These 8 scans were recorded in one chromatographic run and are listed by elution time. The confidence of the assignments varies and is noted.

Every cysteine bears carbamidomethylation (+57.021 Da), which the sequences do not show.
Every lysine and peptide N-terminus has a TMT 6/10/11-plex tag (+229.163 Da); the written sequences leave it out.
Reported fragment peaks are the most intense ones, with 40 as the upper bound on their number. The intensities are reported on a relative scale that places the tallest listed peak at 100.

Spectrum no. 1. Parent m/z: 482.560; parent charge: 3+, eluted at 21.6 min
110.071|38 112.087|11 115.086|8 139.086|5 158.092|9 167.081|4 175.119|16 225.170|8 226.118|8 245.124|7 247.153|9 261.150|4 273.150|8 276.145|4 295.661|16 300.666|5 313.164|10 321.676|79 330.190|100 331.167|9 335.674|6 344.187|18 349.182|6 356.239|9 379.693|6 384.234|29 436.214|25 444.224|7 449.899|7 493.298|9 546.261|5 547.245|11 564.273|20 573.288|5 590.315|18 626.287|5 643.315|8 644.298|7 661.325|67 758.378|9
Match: S[Phospho]YQPPQSSSR
Confidence in the match: very high
Labelled peaks:
- 175.119: y1
- 349.182: y3
- 436.214: y4
- 564.273: y5
- 661.325: y6
- 331.167: y6^2
- 758.378: y7
- 379.693: y7^2
- 158.092: y1-17
- 245.124: y2-17
- 546.261: y5-18
- 547.245: y5-17
- 643.315: y6-18
- 644.298: y6-17
- 590.315: b3-98
- 449.899: precursor-98^3
- 112.087: immonium R-17

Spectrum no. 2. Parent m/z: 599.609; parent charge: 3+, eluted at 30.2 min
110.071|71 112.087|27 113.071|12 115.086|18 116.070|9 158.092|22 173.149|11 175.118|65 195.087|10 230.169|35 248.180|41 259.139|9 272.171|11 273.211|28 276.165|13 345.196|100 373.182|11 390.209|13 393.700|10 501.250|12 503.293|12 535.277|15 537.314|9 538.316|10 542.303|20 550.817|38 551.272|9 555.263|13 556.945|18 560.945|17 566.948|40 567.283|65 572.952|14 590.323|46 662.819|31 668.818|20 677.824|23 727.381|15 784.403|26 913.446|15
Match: N[Deamidated]S[Phospho]SEREGHSINTR
Confidence in the match: high
Labelled peaks:
- 175.118: y1
- 276.165: y2
- 390.209: y3
- 503.293: y4
- 590.323: y5
- 727.381: y6
- 784.403: y7
- 913.446: y8
- 535.277: y9^2
- 345.196: b1
- 158.092: y1-17
- 259.139: y2-17
- 373.182: y3-17
- 677.824: y12-98^2
- 501.250: b3-98
- 393.700: b5-98^2
- 555.263: b8-98^2
- 566.948: precursor-98^3
- 195.087: GH internal
- 110.071: immonium H
- 112.087: immonium R-17
- 230.169: whole tag
- 567.283: precursor-98^3 M+1

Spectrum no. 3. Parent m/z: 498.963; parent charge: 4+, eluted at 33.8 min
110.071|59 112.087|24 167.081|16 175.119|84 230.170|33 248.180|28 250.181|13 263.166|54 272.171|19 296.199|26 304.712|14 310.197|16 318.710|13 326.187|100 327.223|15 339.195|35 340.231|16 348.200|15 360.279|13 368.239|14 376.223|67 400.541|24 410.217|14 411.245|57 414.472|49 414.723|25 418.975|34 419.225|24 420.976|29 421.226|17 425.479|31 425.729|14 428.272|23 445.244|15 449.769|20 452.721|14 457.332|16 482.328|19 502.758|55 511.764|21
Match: IRHDS[Phospho]S[Phospho]DTS[Phospho]PPRR
Confidence in the match: low
Runners-up: IRHDS[Phospho]SDT[Phospho]S[Phospho]PPRR (very low); IRHDSS[Phospho]DT[Phospho]S[Phospho]PPRR (very low); IRHDS[Phospho]S[Phospho]DT[Phospho]SPPRR (very low)
The site of the modification is ambiguous.
Labelled peaks, taking the likeliest candidate:
- 175.119: y1
- 428.272: y3
- 263.166: y4^2
- 250.181: b2^2
- 318.710: b3^2
- 376.223: b4^2
- 411.245: y3-17
- 348.200: y6-98^2
- 482.328: b2-17
- 310.197: b3-17^2
- 110.071: immonium H
- 112.087: immonium R-17
- 230.170: whole tag

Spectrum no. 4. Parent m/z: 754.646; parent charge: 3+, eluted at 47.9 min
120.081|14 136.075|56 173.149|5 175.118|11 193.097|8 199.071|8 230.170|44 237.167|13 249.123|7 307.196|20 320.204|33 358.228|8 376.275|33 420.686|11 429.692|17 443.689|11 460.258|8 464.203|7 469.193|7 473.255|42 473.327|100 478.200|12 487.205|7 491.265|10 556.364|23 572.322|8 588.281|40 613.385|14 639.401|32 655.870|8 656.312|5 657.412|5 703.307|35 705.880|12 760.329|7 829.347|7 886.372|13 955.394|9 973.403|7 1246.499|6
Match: GADN[Deamidated]DGS[Phospho]GSESGY[Phospho]TTPK
Confidence in the match: very low
Labelled peaks:
- 376.275: y1
- 473.327: y2
- 237.167: y2^2
- 358.228: b2
- 473.255: b3
- 588.281: b4
- 703.307: b5
- 760.329: b6
- 556.364: y3-18
- 657.412: y4-18
- 829.347: b7-98
- 886.372: b8-98
- 973.403: b9-98
- 1246.499: b12-98
- 136.075: immonium Y
- 230.170: whole tag

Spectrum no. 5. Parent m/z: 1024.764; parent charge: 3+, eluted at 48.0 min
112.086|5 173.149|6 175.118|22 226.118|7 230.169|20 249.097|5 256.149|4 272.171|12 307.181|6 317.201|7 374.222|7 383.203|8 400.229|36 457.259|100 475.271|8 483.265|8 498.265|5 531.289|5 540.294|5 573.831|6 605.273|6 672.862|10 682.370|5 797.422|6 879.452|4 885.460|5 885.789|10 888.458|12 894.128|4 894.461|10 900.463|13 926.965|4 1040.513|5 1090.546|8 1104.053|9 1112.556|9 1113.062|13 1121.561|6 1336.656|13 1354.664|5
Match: no peptide assigned

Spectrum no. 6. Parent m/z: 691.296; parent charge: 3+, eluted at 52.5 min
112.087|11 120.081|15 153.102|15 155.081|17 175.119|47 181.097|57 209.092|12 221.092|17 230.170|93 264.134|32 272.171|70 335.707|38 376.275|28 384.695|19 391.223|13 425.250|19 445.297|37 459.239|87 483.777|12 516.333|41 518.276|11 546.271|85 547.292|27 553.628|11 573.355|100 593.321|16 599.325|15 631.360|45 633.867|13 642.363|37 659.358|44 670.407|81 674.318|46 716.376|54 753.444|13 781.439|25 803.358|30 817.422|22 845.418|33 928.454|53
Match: GGDSIGET[Phospho]PT[Phospho]PGAS[Phospho]K
Confidence in the match: very high
Labelled peaks:
- 376.275: y1
- 384.695: y5^2
- 459.239: b3
- 546.271: b4
- 659.358: b5
- 716.376: b6
- 845.418: b7
- 445.297: y2-98
- 516.333: y3-98
- 573.355: y4-98
- 670.407: y5-98
- 335.707: y5-98^2
- 928.454: b8-98
- 518.276: a4
- 631.360: a5
- 817.422: a7
- 155.081: PG internal
- 230.170: whole tag

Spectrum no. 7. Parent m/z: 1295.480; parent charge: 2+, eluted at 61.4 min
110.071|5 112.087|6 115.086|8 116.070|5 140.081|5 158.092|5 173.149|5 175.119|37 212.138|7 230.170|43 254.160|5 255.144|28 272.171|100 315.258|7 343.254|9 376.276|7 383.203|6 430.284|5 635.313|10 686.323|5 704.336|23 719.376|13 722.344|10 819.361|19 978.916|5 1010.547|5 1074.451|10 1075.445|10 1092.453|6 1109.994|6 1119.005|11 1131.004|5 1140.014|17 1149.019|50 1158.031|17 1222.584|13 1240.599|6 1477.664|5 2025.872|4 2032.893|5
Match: LSSSDRYS[Phospho]DAS[Phospho]DDS[Phospho]FSEPR
Confidence in the match: moderate
Runners-up: LSSSDRY[Phospho]S[Phospho]DASDDS[Phospho]FSEPR (very low)
The site of the modification is ambiguous.
Labelled peaks, taking the likeliest candidate:
- 175.119: y1
- 272.171: y2
- 635.313: y5
- 343.254: b1
- 430.284: b2
- 719.376: b5
- 158.092: y1-17
- 254.160: y2-18
- 255.144: y2-17
- 383.203: y3-18
- 704.336: y6-98
- 819.361: y7-98
- 1222.584: b9-98
- 315.258: a1
- 112.087: immonium R-17
- 230.170: whole tag

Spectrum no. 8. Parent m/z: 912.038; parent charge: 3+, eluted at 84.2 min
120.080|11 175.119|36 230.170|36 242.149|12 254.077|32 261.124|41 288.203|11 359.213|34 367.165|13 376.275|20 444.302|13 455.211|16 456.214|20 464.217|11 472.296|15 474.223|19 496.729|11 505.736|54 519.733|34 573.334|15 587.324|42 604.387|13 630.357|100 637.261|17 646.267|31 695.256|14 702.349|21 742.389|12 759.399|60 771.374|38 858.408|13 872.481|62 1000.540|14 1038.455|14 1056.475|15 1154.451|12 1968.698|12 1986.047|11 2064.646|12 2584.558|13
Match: ELDDS[Phospho]SS[Phospho]ESS[Phospho]DLQLEGPSTLR
Confidence in the match: very low
Runners-up: ELDDS[Phospho]SS[Phospho]ES[Phospho]SDLQLEGPSTLR (very low); ELDDSS[Phospho]S[Phospho]ESS[Phospho]DLQLEGPSTLR (very low); ELDDS[Phospho]SSES[Phospho]S[Phospho]DLQLEGPSTLR (very low)
The site of the modification is ambiguous.
Labelled peaks, taking the likeliest candidate:
- 175.119: y1
- 288.203: y2
- 573.334: y5
- 630.357: y6
- 759.399: y7
- 872.481: y8
- 1000.540: y9
- 359.213: b1
- 472.296: b2
- 587.324: b3
- 702.349: b4
- 771.374: b5-98
- 858.408: b6-98
- 1154.451: b8-98
- 444.302: a2
- 242.149: LQ internal
- 230.170: whole tag

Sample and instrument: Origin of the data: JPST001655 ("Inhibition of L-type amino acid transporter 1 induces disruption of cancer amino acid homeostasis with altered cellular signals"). The sample is from Homo sapiens. Phosphoproteomics of three human biliary tract cancer cell lines treated briefly with the LAT1 inhibitor JPH203 versus untreated controls. Cells were treated for 15 or 30 minutes to find immediate phosphorylation signaling changes. Recorded for this sample: material: biliary tract cancer cells; strain: KKU-100; time: 15 min; extract: Fe(III)-IMAC phosphopeptide enrichment. The proteins were cleaved with trypsin. The instrument in this experiment was Q Exactive.